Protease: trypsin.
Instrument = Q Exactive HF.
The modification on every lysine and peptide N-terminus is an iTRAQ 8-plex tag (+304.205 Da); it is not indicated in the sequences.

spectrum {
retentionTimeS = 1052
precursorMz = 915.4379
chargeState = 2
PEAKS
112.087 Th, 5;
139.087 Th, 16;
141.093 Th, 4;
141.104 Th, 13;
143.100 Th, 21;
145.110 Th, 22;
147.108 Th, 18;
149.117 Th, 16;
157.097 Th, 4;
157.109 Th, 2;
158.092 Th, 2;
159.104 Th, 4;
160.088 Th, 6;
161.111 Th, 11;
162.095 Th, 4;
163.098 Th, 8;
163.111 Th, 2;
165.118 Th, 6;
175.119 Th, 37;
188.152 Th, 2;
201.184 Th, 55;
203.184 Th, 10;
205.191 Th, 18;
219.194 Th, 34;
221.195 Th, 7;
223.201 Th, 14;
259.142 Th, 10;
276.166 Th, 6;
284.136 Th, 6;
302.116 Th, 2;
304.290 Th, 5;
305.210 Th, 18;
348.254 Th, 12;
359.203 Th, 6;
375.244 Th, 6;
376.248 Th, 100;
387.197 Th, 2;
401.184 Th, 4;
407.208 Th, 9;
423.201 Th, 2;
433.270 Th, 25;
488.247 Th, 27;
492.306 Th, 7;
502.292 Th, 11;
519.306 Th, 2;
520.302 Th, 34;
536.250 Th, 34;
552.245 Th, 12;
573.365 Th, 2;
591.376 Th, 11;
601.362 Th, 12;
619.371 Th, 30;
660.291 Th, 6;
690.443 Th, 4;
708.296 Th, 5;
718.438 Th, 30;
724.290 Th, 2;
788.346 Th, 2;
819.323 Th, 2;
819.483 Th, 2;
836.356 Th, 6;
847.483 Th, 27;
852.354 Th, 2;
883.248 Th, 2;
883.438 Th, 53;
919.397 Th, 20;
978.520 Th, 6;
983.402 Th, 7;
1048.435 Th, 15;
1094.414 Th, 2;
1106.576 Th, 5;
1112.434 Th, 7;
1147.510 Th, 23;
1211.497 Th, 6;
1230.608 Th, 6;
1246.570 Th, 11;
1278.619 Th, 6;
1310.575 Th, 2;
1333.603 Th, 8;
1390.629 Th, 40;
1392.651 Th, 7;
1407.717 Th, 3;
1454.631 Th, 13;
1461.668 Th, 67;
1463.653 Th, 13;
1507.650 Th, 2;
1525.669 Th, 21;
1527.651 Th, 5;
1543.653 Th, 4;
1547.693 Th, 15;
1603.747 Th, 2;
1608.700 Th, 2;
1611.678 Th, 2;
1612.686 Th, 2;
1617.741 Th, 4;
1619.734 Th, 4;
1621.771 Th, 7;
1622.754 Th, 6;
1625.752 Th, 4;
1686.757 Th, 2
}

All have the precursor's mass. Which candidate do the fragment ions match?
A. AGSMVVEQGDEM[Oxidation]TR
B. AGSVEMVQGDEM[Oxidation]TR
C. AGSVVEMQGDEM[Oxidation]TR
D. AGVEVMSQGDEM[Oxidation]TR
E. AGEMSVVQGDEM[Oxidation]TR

Result: C, AGSVVEMQGDEM[Oxidation]TR. Tally of matched b and y ions: 14 for A, 16 for B, 20 for C, 12 for D and 12 for E.

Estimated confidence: probable
Not ruled out: AGSVVEM[Oxidation]QGDEMTR [outside chance]
Explained peaks (first sequence):
mz,ion
376.248,b1
883.438,prec-CH4SO++
1390.629,b11-NH3
175.119,y1
520.302,b3
619.371,b4
718.438,b5
488.247,y4-CH4SO
847.483,b6
433.270,b2
1147.510,y10-CH4SO
919.397,y8-CH4SO
305.210,whole tag
1048.435,y9-CH4SO
1454.631,y13
552.245,y4
601.362,b4-H2O
348.254,a1
502.292,b3-H2O
1246.570,y11-CH4SO
591.376,a4
259.142,y2-NH3
1333.603,y12-CH4SO
983.402,y8
1112.434,y9
492.306,a3
1211.497,y10
1278.619,b10
276.166,y2
660.291,y6-CH4SO
359.203,y3-CH4SO
978.520,b7
1106.576,b8
112.087,Imm-R-NH3
690.443,a5
819.483,a6
1310.575,y11
724.290,y6
423.201,y3
1094.414,y9-H2O
157.109,y1-H2O
158.092,y1-NH3
852.354,y7